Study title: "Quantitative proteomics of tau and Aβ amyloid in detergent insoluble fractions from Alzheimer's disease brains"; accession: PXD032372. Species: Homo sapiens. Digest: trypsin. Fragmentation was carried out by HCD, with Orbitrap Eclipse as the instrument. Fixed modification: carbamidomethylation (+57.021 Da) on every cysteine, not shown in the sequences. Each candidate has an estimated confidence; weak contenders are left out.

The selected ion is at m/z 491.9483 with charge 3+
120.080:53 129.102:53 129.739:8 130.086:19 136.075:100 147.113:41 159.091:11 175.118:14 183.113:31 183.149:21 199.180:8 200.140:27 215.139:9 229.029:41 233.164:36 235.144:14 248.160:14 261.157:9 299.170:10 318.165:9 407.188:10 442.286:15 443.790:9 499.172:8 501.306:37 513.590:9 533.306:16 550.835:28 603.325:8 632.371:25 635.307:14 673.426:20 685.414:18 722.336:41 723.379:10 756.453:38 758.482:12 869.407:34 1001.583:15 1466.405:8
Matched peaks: 147.113 y1, 758.482 y6, 443.790 y7^2+, 1001.583 y8, 501.306 y8^2+, 550.835 y9^2+, 632.371 y10^2+, 129.102 y1-18, 130.086 y1-17, 183.113 a2, 136.075 immonium Y
Top candidate: (pyro)-QVYVDKLQELKK [99%]
Modifications: cyclisation to pyroglutamate on the N-terminus | Elemental formula: C68H112N16O20 | Monoisotopic mass: 1472.8239 Da | Explained intensity: 41% | Protein: Heat shock 70 kDa protein 4L (HSPA4L, O95757) | Species: Homo sapiens